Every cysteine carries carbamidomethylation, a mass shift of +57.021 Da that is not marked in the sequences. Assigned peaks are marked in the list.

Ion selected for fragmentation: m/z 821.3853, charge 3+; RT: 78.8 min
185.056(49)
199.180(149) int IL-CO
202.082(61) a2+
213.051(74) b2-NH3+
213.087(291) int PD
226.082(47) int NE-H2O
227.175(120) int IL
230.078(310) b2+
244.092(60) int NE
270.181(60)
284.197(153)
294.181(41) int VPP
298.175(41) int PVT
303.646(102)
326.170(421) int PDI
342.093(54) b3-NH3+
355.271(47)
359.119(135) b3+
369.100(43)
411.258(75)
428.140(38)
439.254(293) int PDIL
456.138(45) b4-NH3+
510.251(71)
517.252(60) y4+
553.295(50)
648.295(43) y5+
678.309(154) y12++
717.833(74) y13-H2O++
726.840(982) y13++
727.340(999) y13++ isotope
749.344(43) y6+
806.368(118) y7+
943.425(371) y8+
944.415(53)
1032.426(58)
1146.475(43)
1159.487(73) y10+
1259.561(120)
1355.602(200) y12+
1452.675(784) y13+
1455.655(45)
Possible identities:
1. DNENPDILVPPVTDHGTMPNMR 0.90
Formula: C103H164N30O36S2
Precursor mass error: -1.0 ppm
Share of listed intensity explained: 86%
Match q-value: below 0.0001
From protein: Oxalate decarboxylase family bicupin (IGS65_008370, A0AAX1K1N7)
Position in protein: 29-50
Protein's organism: Streptococcus mutans
Observed mass: 2461.134 Da
Residues the ladder does not order: D1-N2, N4-V9, P11-V12, T13-D14, P19-R22

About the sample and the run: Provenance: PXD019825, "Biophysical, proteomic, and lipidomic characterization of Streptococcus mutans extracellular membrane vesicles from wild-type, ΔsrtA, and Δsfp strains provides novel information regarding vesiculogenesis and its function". Source species: Streptococcus mutans serotype C. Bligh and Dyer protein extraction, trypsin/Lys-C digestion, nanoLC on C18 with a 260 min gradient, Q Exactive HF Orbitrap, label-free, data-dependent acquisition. Sample details: material: cytoplasmic membrane; medium: Terleckyj defined medium; genotype: sfp deletion. Digestion was done with trypsin. Mass spectrometer: Q Exactive HF.